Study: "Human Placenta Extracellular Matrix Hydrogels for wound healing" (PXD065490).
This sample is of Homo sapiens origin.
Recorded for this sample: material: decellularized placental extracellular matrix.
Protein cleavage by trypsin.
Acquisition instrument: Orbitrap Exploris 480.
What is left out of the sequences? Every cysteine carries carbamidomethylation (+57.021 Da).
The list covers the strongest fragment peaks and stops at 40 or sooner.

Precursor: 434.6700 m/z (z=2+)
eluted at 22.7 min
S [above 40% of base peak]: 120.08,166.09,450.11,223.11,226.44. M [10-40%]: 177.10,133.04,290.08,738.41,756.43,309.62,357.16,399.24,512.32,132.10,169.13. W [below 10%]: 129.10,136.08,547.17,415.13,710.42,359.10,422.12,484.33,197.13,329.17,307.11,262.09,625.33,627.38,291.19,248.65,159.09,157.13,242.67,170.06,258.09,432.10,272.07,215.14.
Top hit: CECPVGF 95%
Calculated monoisotopic mass: 867.3255 Da; Explained intensity: 64%; From protein: Fibrillin-1 (FBN1, P35555); Residues: 1791-1797; Species: Homo sapiens; Precursor neutral mass: 867.325 Da; Termini: one end was not made by the enzyme; Residues the ladder does not order: C1-E2
Peaks accounted for: imm. F = 120.08; a(1) = 133.04; y(1) = 166.09; internal PV-CO = 169.13; internal PV = 197.13; y(2) = 223.11; internal CP = 258.09; a(2) = 262.09; b(2)-H2O = 272.07; b(2) = 290.08; internal CPV = 357.16; a(3) = 422.12; b(3)-H2O = 432.10; b(3) = 450.11; b(4) = 547.17